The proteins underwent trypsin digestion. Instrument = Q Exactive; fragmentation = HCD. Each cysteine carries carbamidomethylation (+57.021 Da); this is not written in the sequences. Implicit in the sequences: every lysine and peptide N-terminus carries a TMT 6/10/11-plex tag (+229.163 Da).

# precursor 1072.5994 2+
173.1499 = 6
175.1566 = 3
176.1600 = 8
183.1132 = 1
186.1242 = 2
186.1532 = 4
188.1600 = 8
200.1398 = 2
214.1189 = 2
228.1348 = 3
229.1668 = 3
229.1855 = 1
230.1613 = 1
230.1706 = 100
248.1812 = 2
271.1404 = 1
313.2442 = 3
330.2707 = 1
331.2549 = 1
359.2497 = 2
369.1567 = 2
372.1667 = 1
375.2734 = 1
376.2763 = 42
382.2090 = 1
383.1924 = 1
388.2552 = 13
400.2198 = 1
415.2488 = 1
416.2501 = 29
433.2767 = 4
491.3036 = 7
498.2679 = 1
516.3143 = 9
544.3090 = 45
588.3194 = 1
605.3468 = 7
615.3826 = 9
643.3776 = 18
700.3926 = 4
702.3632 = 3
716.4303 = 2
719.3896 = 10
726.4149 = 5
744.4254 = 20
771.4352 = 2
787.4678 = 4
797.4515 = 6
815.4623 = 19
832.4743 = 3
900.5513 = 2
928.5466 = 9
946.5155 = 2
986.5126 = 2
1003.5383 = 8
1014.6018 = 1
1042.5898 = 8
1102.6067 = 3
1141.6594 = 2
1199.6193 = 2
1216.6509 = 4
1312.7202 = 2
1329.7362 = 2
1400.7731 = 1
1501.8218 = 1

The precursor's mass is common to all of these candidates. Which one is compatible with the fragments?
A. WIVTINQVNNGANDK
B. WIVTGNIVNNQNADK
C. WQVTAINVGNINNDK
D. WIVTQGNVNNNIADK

C
Tally of matched b and y ions: 4 for A, 3 for B, 21 for C and 3 for D.

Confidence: very strong, 99%
What each peak is: [(230.1706, "tag ion"), (544.3090, "b2+"), (376.2763, "y1+"), (416.2501, "b1+"), (744.4254, "b4+"), (815.4623, "b5+"), (643.3776, "b3+"), (388.2552, "a1+"), (719.3896, "y4+"), (928.5466, "b6+"), (516.3143, "a2+"), (615.3826, "a3+"), (1003.5383, "y7+"), (1042.5898, "b7+"), (605.3468, "y3+"), (491.3036, "y2+"), (797.4515, "b5-H2O+"), (726.4149, "b4-H2O+"), (1216.6509, "y9+"), (787.4678, "a5+"), (832.4743, "y5+"), (1102.6067, "y8+"), (228.1348, "int. QV"), (702.3632, "y4-NH3+"), (716.4303, "a4+"), (1141.6594, "b8+"), (1312.7202, "b10+"), (946.5155, "y6+"), (986.5126, "y7-NH3+"), (1199.6193, "y9-NH3+"), (900.5513, "a6+"), (214.1189, "int. NV"), (200.1398, "int. QV-CO"), (1329.7362, "y10+"), (186.1242, "int. NV-CO"), (359.2497, "y1-NH3+"), (400.2198, "int. QVTA"), (271.1404, "int. NVG"), (1400.7731, "y11+"), (588.3194, "y3-NH3+"), (1501.8218, "y12+"), (1014.6018, "a7+")]